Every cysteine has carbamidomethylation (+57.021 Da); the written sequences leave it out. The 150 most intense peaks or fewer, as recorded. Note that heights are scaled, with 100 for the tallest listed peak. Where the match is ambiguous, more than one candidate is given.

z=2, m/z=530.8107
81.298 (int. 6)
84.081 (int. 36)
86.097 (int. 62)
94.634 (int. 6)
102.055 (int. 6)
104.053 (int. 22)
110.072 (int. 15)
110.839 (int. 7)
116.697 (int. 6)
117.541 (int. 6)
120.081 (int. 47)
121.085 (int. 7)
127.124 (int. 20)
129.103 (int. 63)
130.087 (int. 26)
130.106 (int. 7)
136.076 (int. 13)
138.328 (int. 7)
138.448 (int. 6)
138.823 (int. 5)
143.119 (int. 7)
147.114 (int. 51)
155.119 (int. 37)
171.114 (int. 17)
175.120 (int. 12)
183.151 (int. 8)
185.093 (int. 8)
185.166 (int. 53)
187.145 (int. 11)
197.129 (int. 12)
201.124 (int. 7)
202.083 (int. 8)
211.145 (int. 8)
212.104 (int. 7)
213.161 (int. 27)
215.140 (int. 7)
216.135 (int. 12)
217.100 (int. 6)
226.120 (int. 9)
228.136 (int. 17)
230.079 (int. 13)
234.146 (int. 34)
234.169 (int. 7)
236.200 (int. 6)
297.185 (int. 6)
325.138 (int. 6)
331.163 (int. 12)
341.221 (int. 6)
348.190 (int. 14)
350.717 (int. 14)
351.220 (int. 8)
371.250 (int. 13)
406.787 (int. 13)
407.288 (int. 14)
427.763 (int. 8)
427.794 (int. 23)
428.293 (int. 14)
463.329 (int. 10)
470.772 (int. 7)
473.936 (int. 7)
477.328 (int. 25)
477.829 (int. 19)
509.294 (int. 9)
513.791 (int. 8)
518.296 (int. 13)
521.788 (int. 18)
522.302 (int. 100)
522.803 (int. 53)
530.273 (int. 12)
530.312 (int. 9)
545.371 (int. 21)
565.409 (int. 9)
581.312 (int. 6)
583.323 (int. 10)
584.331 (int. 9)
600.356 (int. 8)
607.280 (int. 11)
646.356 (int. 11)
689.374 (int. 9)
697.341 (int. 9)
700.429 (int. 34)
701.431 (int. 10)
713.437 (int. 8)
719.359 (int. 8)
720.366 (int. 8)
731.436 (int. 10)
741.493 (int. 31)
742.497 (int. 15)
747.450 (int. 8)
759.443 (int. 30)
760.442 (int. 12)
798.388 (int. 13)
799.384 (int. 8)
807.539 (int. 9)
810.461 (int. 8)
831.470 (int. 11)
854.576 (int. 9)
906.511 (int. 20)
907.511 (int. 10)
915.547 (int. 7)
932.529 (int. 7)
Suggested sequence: [Delta:H(2)C(2)]-KFLQGINSK
ID confidence: 0.90
Mods: an acetaldehyde adduct on the N-terminus
Error: -0.8 ppm
Share of listed intensity explained: 45%
Bond coverage: 8 of 8
Order taken from the database: none
Peak assignments: immonium K-NH3 at 84.081, immonium L/I at 86.097, immonium F at 120.081, immonium F iso1 at 121.085, a(1)+ at 127.124, y(1)-H2O+ at 129.103, y(1)-NH3+ at 130.087, y(1)-H2O+ iso1 at 130.106, y(1)+ at 147.114, b(1)+ at 155.119, y(2)-H2O+ at 216.135, y(2)+ at 234.146, y(3)-NH3+ at 331.163, y(3)+ at 348.190, y(5)+ at 518.296, precursor-NH3++ at 522.302, precursor-NH3++ iso1 at 522.803, b(5)-NH3+ at 583.323, b(5)+ at 600.356, y(6)+ at 646.356, b(6)+ at 713.437, y(7)+ at 759.443, y(7)+ iso1 at 760.442, b(7)-NH3+ at 810.461, y(8)+ at 906.511, y(8)+ iso1 at 907.511

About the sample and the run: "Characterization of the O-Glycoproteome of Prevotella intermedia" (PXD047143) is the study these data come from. Sample organism: Prevotella intermedia ATCC 25611 = DSM 20706. The peptides come from proteins digested with trypsin. Spectra from Orbitrap Fusion Lumos.